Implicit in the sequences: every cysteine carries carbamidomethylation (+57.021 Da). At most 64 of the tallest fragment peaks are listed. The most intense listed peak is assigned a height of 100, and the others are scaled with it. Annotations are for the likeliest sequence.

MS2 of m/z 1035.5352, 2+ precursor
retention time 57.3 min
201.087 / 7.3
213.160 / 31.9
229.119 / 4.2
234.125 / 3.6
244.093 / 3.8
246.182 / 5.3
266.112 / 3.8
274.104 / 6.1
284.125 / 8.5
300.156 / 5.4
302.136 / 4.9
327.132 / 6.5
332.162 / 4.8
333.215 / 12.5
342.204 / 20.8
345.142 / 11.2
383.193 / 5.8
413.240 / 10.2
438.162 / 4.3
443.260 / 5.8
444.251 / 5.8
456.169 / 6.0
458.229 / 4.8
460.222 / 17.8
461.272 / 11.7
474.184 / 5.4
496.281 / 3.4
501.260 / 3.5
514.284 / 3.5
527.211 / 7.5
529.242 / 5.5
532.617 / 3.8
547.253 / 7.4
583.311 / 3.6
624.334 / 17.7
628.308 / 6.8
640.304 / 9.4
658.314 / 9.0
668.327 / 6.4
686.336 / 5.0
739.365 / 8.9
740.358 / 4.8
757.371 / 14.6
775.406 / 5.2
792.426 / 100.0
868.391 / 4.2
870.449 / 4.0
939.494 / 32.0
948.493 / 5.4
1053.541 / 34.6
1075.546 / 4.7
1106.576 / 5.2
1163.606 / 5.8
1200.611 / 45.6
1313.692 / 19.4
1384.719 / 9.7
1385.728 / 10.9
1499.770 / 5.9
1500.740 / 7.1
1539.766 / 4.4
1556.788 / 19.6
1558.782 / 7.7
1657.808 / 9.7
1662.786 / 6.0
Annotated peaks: y2 246.182, y3 333.215, y4 461.272, y5 624.334, y7 792.426, y8 939.494, y9 1053.541, y10 1200.611, y11 1313.692, y12 1384.719, y13 1499.770, y14 1556.788, y15 1657.808, b2 213.160, b3 342.204, b4 413.240, b5 514.284, b7 686.336, b8 757.371, b9 870.449, y4-H2O 443.260, y4-NH3 444.251, y7-NH3 775.406, y14-NH3 1539.766, b5-H2O 496.281, b7-H2O 668.327, b8-H2O 739.365, internal-EA 201.087, internal-VE 229.119, internal-GDA 244.093, internal-TGD 274.104, internal-EAT-H2O 284.125, internal-VEA 300.156, internal-EAT 302.136, internal-PAY 332.162, internal-ATGD 345.142, internal-PAYQ 460.222, internal-PAYQS 547.253, y12 isotope 1385.728
Putative peptide: IVEATGDALFNFPAYQSVK (prob. 0.99)
Modifications: none
Molecular formula: C96H144N22O29
Bond coverage: 15 of 18
Observed mass: 2069.056 Da
Order not fixed by the main ion series: I1-V2, P13-A14, V18-K19

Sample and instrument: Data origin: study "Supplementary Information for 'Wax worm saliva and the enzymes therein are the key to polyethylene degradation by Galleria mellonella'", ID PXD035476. The material is from Galleria mellonella. The sample: material: saliva; time: larva; medium: beeswax. Proteins were digested with trypsin. The spectra were recorded on Q Exactive HF.